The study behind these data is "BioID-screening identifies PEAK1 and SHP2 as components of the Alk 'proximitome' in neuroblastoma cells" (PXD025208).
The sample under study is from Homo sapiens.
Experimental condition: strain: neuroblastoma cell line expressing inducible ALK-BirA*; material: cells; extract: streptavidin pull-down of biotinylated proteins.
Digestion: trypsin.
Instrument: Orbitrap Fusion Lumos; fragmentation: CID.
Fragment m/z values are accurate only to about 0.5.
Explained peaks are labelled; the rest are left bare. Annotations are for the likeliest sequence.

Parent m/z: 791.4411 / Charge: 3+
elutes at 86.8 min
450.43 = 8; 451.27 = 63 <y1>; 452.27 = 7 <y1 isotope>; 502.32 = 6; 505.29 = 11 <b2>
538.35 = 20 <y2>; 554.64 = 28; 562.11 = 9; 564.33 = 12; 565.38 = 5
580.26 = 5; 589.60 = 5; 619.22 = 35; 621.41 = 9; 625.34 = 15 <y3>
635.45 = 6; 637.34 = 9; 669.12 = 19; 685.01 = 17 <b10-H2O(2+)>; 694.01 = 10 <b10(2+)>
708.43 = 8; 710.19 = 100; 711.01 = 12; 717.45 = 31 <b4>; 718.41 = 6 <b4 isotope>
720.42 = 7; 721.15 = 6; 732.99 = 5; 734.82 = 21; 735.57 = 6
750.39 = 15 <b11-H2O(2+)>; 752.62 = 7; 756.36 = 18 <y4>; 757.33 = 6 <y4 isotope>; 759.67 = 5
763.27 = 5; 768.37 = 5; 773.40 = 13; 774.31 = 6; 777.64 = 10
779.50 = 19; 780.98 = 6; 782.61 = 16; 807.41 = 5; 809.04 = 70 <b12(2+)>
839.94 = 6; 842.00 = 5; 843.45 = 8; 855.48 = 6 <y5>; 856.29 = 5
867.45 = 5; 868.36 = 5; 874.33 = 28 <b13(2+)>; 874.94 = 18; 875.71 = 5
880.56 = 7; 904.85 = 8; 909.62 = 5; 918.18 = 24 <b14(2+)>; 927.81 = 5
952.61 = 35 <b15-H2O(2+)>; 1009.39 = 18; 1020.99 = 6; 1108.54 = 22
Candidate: [TMTpro]-SILVPNEELSMVMSSK[TMTpro], probability 90%
Molecular formula: C91[13C]14H180N20[15N]4O32S2; Theoretical neutral mass: 2371.2988 Da; Mass error: +1.1 ppm; Share of listed intensity explained: 41%; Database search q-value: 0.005; Protein match: Protein ELYS (AHCTF1, Q8WYP5); Taxon: Homo sapiens; Residues the ladder does not order: S1-I2, L3-V4, P5-S10